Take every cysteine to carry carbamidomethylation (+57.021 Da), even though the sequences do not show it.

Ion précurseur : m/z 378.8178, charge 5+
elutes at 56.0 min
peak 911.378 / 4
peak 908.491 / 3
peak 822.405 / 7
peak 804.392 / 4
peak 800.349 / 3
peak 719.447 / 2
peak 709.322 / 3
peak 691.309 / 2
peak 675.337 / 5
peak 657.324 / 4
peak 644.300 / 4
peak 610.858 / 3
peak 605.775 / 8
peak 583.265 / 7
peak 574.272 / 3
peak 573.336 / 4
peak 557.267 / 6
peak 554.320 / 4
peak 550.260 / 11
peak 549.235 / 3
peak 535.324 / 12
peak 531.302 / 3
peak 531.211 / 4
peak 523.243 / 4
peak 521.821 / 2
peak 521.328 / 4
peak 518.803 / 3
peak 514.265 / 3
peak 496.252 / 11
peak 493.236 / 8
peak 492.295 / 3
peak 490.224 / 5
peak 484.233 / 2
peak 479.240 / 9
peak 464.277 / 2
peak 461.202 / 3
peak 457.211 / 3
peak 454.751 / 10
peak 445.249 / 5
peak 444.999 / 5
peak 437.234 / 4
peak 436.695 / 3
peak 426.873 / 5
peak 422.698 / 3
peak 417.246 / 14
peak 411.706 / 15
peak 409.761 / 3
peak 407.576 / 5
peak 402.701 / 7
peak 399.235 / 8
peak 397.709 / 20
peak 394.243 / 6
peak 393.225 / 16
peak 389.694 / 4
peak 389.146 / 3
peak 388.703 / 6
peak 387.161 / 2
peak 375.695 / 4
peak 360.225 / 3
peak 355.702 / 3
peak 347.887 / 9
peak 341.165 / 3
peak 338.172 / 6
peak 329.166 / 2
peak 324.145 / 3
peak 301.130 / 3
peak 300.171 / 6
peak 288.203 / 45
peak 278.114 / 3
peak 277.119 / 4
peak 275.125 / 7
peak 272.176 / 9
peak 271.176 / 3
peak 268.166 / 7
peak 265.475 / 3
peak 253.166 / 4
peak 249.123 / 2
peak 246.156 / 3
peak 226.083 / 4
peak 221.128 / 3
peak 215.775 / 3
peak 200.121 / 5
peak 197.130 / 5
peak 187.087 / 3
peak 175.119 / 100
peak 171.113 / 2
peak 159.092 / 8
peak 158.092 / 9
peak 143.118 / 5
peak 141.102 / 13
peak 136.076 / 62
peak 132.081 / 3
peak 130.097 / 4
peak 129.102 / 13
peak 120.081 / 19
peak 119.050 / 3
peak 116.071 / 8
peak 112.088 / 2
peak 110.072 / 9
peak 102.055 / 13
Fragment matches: 175.119 -> y1 +R; 288.203 -> y2 +I; 573.336 -> y5 +GDI; 355.702 -> y6++ +H; 908.491 -> y8 +PT; 454.751 -> y8++; 518.803 -> y9++ +K; 554.320 -> y10++ +A; 610.858 -> y11++ +L; 407.576 -> y11+++; 464.277 -> y13+++ +GL; 557.267 -> b5; 158.092 -> y1-NH3; 271.176 -> y2-NH3; 397.709 -> y7-NH3++; 253.166 -> b2-NH3; 387.161 -> internal RDN[+0.9840]; 110.072 -> imm. H; 112.088 -> imm. R-NH3
Candidate sequences:
- LRDN[+0.9840]GLLAKPTHGDIIR	90%
Modifications: deamidation on N4; Elemental formula: C82H140N26O25; Theoretical neutral mass: 1889.0483 Da; Share of listed intensity explained: 32%; Bond coverage: 10 of 16; Protein match: Ornithine aminotransferase, mitochondrial (Oat, P29758); Species: Mus musculus; Observed mass: 1889.053 Da; Stretches of unproven order: L1-N4, P10-T11, G13-I15

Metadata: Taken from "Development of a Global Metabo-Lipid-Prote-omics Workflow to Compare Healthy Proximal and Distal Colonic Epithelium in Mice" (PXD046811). Source organism: Mus musculus. Conditions of this sample: genotype: wild type; health: healthy. The proteins were cleaved with trypsin. How were the spectra acquired? On Q Exactive HF-X, using HCD.